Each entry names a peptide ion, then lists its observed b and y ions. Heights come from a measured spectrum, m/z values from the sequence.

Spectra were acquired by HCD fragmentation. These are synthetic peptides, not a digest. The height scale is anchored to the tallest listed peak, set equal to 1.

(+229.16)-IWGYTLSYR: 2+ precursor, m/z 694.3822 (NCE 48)
```
175.119 1.000 = y1;
338.182 0.210 = y2;
343.254 0.980 = b1;
425.214 0.120 = y3;
529.334 0.240 = b2;
538.298 0.090 = y4;
586.355 0.620 = b3;
639.346 0.040 = y5;
749.418 0.260 = b4;
802.409 0.030 = y6;
850.466 0.110 = b5;
859.431 0.050 = y7;
1045.510 0.050 = y8
```

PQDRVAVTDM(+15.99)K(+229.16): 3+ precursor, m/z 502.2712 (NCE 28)
```
226.119 0.160 = b2;
262.159 0.290 = y2 2+;
298.661 0.080 = b5 2+;
319.673 0.450 = y3 2+;
334.180 0.800 = b6 2+;
370.197 0.750 = y4 2+;
376.276 0.630 = y1;
383.714 1.000 = b7 2+;
434.238 0.590 = b8 2+;
491.751 0.950 = b9 2+;
523.311 0.660 = y2;
582.834 0.100 = y8 2+;
638.338 0.730 = y3;
640.348 0.740 = y9 2+;
667.352 0.480 = b6;
704.377 0.750 = y10 2+;
739.386 0.500 = y4;
766.421 0.800 = b7;
838.454 0.090 = y5;
867.468 0.140 = b8;
982.495 0.150 = b9
```

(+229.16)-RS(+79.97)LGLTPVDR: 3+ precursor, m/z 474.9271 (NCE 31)
```
175.119 0.860 = y1;
193.639 0.260 = b1 2+;
243.637 0.270 = y4 2+;
277.138 0.510 = b2 2+;
290.146 0.060 = y2;
294.161 0.070 = y5 2+;
333.681 0.050 = b3 2+;
362.191 0.440 = b4 2+;
386.271 0.060 = b1;
389.214 0.120 = y3;
418.733 0.210 = b5 2+;
469.257 0.330 = b6 2+;
486.267 1.000 = y4;
567.318 0.060 = b8 2+;
587.315 0.390 = y5;
624.831 0.140 = b9 2+;
700.399 0.160 = y6;
723.375 0.020 = b4;
757.420 0.220 = y7;
836.459 0.010 = b5;
870.504 0.160 = y8
```

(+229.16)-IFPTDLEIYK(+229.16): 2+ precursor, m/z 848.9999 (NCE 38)
```
343.254 1.000 = b1;
376.276 0.460 = y1;
490.323 0.690 = b2;
539.339 0.450 = y2;
652.423 0.290 = y3;
677.876 0.030 = y9 2+;
688.423 0.040 = b4;
781.466 0.150 = y4;
803.450 0.360 = b5;
894.550 0.280 = y5;
916.534 0.080 = b6;
1009.577 0.060 = y6;
1045.577 0.200 = b7;
1110.624 0.070 = y7;
1158.661 0.090 = b8;
1207.677 0.350 = y8;
1321.724 0.030 = b9;
1354.746 0.200 = y9
```

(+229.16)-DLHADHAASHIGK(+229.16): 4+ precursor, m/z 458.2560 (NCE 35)
```
273.694 0.020 = y3 2+;
298.174 0.120 = b3 2+;
333.692 0.020 = b4 2+;
342.224 0.040 = y4 2+;
345.197 0.220 = b1;
350.540 0.020 = y8 3+;
376.276 0.100 = y1;
385.740 0.020 = y5 2+;
391.206 0.120 = b5 2+;
421.258 0.020 = y6 2+;
428.881 0.010 = b10 3+;
433.297 1.000 = y2;
456.777 0.040 = y7 2+;
458.281 0.260 = b2;
459.735 0.240 = b6 2+;
495.254 0.230 = b7 2+;
525.306 0.040 = y8 2+;
530.772 0.210 = b8 2+;
546.381 0.320 = y3;
574.288 0.120 = b9 2+;
582.820 0.020 = y9 2+;
595.340 0.080 = b3;
618.338 0.030 = y10 2+;
642.818 0.010 = b10 2+;
666.377 0.050 = b4;
683.440 0.050 = y4;
770.472 0.040 = y5;
781.404 0.170 = b5;
841.509 0.030 = y6;
912.546 0.010 = y7;
918.463 0.020 = b6;
989.500 0.020 = b7;
1060.537 0.020 = b8;
1147.569 0.010 = b9
```

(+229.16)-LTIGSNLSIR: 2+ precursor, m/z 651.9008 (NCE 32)
```
175.119 0.615 = y1;
288.203 0.077 = y2;
343.254 0.692 = b1;
375.235 0.051 = y3;
444.302 0.333 = b2;
488.319 0.051 = y4;
557.386 0.231 = b3;
614.407 0.103 = b4;
689.394 0.051 = y6;
701.440 0.103 = b5;
746.416 0.385 = y7;
815.482 0.436 = b6;
859.500 0.308 = y8;
928.567 0.256 = b7;
960.547 1.000 = y9;
1015.599 0.410 = b8;
1128.683 0.179 = b9
```

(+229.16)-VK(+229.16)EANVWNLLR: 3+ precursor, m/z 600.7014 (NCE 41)
```
175.119 0.830 = y1;
288.203 0.080 = y2;
329.239 0.170 = b1;
343.752 0.090 = b2 2+;
401.287 0.070 = y3;
408.273 0.320 = b3 2+;
443.792 0.200 = b4 2+;
500.813 1.000 = b5 2+;
515.330 0.140 = y4;
550.347 0.870 = b6 2+;
643.387 0.270 = b7 2+;
700.409 0.640 = b8 2+;
701.409 0.350 = y5;
736.433 0.200 = y10 2+;
756.951 0.070 = b9 2+;
800.478 0.130 = y6;
813.493 0.120 = b10 2+;
886.576 0.030 = b4;
914.521 0.160 = y7;
985.558 0.210 = y8;
1000.619 0.110 = b5;
1099.688 0.070 = b6;
1114.600 0.140 = y9;
1399.810 0.020 = b8;
1471.858 0.060 = y10
```